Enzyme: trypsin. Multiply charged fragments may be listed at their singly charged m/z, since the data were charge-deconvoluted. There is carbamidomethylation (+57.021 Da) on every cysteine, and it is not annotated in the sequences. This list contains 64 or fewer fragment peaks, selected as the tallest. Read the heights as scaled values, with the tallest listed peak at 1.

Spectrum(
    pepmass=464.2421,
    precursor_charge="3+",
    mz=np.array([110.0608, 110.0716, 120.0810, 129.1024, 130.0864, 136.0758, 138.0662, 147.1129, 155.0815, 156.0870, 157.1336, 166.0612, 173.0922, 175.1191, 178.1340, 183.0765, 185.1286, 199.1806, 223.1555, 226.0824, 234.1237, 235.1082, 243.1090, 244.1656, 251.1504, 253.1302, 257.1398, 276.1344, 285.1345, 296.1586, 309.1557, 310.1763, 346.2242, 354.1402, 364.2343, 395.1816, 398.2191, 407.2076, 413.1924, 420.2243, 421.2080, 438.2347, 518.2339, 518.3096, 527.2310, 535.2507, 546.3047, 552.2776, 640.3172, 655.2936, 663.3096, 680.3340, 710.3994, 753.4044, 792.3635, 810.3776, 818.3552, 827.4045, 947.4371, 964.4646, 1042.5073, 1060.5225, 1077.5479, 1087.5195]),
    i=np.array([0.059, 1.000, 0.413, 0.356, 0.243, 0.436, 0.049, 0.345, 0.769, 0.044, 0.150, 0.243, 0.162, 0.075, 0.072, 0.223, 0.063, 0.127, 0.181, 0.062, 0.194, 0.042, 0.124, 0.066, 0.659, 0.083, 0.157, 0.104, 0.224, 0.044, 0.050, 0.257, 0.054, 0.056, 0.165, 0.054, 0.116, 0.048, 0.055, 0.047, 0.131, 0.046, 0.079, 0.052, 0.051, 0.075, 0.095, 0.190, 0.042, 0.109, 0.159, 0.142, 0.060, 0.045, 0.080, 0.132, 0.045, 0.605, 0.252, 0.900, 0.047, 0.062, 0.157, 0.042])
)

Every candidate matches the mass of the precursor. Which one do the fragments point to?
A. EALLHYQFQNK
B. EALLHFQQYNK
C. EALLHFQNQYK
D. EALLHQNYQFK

It is C, EALLHFQNQYK. b and y ions that find a matching peak: 4 for A, 7 for B, 9 for C and 4 for D.

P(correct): 99%
Explained peaks: imm H (110.0716); imm F (120.0810); y1-H2O (129.1024); y1-NH3 (130.0864); imm Y (136.0758); y1 (147.1129); internal AL-CO (157.1336); a2 (173.0922); b2-H2O (183.0765); internal AL (185.1286); internal LH-CO (223.1555); internal QN (243.1090); internal LH (251.1504); internal HF-CO (257.1398); internal FQ (276.1344); internal HF (285.1345); b3-H2O (296.1586); y2 (310.1763); internal LLH (364.2343); internal LHF (398.2191); internal HFQ (413.1924); b7++ (420.2243); y3-NH3 (421.2080); y3 (438.2347); internal FQNQ (518.2339); y4-NH3 (535.2507); b5-H2O (546.3047); y4 (552.2776); y5-NH3 (663.3096); y5 (680.3340); y6-NH3 (810.3776); y6 (827.4045); y7-NH3 (947.4371); y7 (964.4646); y8-NH3 (1060.5225); y8 (1077.5479)